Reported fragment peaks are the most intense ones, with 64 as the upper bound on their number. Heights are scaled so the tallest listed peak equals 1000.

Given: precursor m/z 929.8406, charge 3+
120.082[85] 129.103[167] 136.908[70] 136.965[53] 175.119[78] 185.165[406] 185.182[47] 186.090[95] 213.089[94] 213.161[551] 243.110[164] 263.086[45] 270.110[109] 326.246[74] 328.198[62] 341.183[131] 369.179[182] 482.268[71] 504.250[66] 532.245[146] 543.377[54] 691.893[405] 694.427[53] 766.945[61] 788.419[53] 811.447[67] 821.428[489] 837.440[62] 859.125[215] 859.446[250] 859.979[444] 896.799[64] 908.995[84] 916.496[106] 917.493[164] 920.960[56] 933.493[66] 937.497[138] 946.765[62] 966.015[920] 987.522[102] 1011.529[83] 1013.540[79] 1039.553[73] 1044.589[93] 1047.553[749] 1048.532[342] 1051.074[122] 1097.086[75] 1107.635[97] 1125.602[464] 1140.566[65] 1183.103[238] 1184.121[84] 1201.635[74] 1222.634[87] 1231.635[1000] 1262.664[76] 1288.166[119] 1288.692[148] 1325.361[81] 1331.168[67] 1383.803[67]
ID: LVLPDGVYPDGEVWFSGGKIDRVLR
P(correct): 99%
Modifications: none | Molecular formula: C129H199N33O36 | Intensity explained: 63% | Cleavages seen: 12 of 24 | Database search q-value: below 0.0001 | From protein: N-acetylglucosamine-6-phosphate deacetylase (DEACI_2009, A0A8S0W901) | Order taken from the database: L1-V2, G11-E12, V13-D21, R22-L24
Fragment matches:
120.082[85] [immonium F] 129.103[167] [n/a] 136.908[70] [n/a] 136.965[53] [n/a] 175.119[78] [y1] 185.165[406] [a2] 185.182[47] [n/a] 186.090[95] [n/a] 213.089[94] [internal PD] 213.161[551] [b2] 243.110[164] [n/a] 263.086[45] [n/a] 270.110[109] [internal PDG] 326.246[74] [b3] 328.198[62] [n/a] 341.183[131] [n/a] 369.179[182] [internal PDGV] 482.268[71] [n/a] 504.250[66] [n/a] 532.245[146] [internal PDGVY] 543.377[54] [y4] 691.893[405] [n/a] 694.427[53] [b7] 766.945[61] [y13^2] 788.419[53] [n/a] 811.447[67] [n/a] 821.428[489] [y22^3] 837.440[62] [n/a] 859.125[215] [y23^3] 859.446[250] [n/a] 859.979[444] [y15^2] 896.799[64] [n/a] 908.995[84] [n/a] 916.496[106] [n/a] 917.493[164] [y16^2] 920.960[56] [n/a] 933.493[66] [n/a] 937.497[138] [n/a] 946.765[62] [n/a] 966.015[920] [y17^2] 987.522[102] [n/a] 1011.529[83] [n/a] 1013.540[79] [n/a] 1039.553[73] [n/a] 1044.589[93] [n/a] 1047.553[749] [y18^2] 1048.532[342] [n/a] 1051.074[122] [n/a] 1097.086[75] [y19^2] 1107.635[97] [n/a] 1125.602[464] [y20^2] 1140.566[65] [n/a] 1183.103[238] [y21^2] 1184.121[84] [n/a] 1201.635[74] [n/a] 1222.634[87] [y22-18^2] 1231.635[1000] [y22^2] 1262.664[76] [n/a] 1288.166[119] [y23^2] 1288.692[148] [n/a] 1325.361[81] [n/a] 1331.168[67] [n/a] 1383.803[67] [n/a]

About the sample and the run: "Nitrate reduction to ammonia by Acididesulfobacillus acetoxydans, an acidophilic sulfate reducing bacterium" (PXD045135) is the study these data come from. Sample origin: Acididesulfobacillus acetoxydans. Experimental condition: strain: DSM 29876; material: cells; medium: anoxic basal medium with glycerol and yeast extract; time: mid-exponential phase; treatment: sulfate as electron acceptor (20 mM sulfate). Cleaved with trypsin. Note that the data were acquired on Orbitrap Exploris 480 with HCD fragmentation.